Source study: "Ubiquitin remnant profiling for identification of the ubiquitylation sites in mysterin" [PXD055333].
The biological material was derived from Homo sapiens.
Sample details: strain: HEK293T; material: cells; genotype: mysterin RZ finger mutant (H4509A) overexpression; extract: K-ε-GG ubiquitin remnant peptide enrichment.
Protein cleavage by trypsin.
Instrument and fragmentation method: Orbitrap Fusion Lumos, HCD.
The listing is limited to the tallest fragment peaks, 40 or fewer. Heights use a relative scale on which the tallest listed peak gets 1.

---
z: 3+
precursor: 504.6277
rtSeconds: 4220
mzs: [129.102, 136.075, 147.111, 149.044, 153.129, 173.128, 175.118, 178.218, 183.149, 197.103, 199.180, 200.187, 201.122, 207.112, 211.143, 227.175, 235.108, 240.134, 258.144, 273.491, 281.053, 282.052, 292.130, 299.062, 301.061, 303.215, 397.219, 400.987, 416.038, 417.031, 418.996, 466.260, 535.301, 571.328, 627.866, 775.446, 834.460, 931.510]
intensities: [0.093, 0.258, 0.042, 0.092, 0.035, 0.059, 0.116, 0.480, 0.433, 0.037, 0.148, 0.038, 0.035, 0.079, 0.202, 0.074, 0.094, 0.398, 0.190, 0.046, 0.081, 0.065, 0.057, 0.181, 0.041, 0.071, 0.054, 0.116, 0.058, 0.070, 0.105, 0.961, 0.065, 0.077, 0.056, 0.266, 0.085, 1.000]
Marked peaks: 175.118 -> y1, 535.301 -> y4, 834.460 -> y6, 931.510 -> y7, 466.260 -> y7^2, 571.328 -> y9^2, 627.866 -> y10^2, 258.144 -> b3, 240.134 -> b3-18, 173.128 -> internal SL-28, 183.149 -> internal LP-28, 199.180 -> internal LL-28, 201.122 -> internal SL, 211.143 -> internal LP, 227.175 -> internal LL, 397.219 -> internal PGK[+114.0429]
ID: GSLLPIPGK[+114.0429]NFVR (0.99)
Mods: a diglycine remnant of ubiquitin on K9
Mass error: -0.5 ppm
Explained intensity: 62%
Bond coverage: 6 of 12
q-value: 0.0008
Observed mass: 1510.861 Da
Stretches of unproven order: G1-L3, P5-I6, G8-K9, N10-V12